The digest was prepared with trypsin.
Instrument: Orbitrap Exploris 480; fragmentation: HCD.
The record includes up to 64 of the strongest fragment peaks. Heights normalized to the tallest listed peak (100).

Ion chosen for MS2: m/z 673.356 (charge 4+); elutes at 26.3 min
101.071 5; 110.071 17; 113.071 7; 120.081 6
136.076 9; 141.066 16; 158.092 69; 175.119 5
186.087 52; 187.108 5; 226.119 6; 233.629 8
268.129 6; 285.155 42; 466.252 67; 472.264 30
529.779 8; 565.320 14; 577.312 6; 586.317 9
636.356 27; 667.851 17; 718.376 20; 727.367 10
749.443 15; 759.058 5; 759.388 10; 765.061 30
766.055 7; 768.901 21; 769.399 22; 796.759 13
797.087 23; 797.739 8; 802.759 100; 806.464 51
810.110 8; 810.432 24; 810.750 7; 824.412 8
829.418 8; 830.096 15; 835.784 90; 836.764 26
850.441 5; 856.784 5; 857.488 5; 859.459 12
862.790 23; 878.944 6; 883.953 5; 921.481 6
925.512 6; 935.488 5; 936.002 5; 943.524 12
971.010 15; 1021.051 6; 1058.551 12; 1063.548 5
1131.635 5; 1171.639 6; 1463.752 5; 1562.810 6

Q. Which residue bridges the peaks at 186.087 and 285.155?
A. The spacing comes out at 99.068. That corresponds to valine (V), residue mass 99.068.

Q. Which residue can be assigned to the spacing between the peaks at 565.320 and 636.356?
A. Peak-to-peak difference 71.036; matches alanine (A), residue mass 71.037.

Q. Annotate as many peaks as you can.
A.
ion	m/z
y1	175.12
y4	466.25
y4^2	233.63
y5	565.32
y6	636.36
y7	749.44
y8	806.46
y9	943.52
y9^2	472.26
y10	1058.55
y10^2	529.78
y11	1171.64
y11^2	586.32
y12^2	667.85
y13^2	718.38
y14^2	768.90
y19^3	727.37
y20^3	765.06
y21^3	802.76
y22^3	835.78
y23^3	859.46
b2	186.09
b3	285.16
b8	925.51
b19^2	1063.55
y11-18^2	577.31
y15-17^2	824.41
b3-17	268.13
a2	158.09
immonium Q	101.07
immonium H	110.07
immonium Y	136.08
y14^2 isotope	769.40

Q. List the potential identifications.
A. {"NAVLLREETQTTYLDHGLAVPHGR": "99%"}

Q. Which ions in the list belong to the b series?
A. b2, b3, b8 and b19.